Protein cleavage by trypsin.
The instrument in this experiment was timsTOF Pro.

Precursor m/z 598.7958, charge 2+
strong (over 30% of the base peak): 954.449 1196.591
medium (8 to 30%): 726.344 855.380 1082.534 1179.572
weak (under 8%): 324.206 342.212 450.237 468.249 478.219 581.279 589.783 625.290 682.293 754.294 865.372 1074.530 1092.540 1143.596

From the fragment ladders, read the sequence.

Charge 2+ and m/z 598.7958 put the neutral mass of the precursor at 1195.577 Da.

y ladder as read from the C-terminus, with water plus a proton (19.018) as the base:
y(n) 478.219: +459.201 = an unread stretch
y(n) 625.290: +147.071 = F
y(n) 726.344: +101.054 = T
y(n) 855.380: +129.036 = E
y(n) 954.449: +99.069 = V
y(n) 1082.534: +128.085 = K
From the last y ion to the whole peptide (MH+): 114.05 = N

These singly charged ions give only part of the sequence: NKVETF(459.201 Da).

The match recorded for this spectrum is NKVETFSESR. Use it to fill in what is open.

459.201 Da is SESR, whose residues add up to 459.208.
Whole peptide: calculated 1195.583 Da, measured 1195.577.

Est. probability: 99%
Peak annotations:
  478.22 y4
  625.29 y5
  726.34 y6
  855.38 y7
  954.45 y8
  1082.53 y9
  342.21 b3
  1196.59 p